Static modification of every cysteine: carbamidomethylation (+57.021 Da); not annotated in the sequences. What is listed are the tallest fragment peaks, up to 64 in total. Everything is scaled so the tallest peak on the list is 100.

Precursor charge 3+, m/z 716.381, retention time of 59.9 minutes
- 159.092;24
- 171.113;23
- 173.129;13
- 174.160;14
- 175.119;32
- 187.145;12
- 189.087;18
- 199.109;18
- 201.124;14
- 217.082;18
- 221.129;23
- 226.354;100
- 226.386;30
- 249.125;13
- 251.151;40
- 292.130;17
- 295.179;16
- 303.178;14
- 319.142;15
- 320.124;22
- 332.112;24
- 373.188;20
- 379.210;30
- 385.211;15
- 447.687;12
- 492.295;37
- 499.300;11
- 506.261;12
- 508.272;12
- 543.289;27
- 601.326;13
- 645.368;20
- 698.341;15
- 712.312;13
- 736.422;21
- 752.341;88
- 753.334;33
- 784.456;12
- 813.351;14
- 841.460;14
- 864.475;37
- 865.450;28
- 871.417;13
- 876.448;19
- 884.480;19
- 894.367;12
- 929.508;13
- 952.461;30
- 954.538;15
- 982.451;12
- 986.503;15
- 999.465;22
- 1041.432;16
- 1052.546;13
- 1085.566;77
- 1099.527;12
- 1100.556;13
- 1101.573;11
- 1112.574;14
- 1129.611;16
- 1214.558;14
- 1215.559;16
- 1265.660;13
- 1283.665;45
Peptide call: LHQLPFQPTPDELHFLSK
Reliability: 90%
Mods: none
Formula: C101H151N25O27
Theoretical neutral mass: 2146.1211 Da
Bonds covered: 7 of 17
Species: Homo sapiens
Residues the ladder does not order: L1-H2, P8-T9, P10-K18
Assigned peaks: 251.151 b2, 295.179 b5++, 373.188 int. PFQ, 379.210 b3, 492.295 b4, 543.289 y9++, 736.422 b6, 864.475 b7, 876.448 y15-NH3++, 1085.566 y9, 1265.660 y11-H2O, 1283.665 y11

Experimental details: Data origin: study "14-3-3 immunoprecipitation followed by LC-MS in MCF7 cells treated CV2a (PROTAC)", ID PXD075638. organism=Homo sapiens. Cleavage enzyme: trypsin. MS instrument: Orbitrap Exploris 480 | fragmentation: HCD.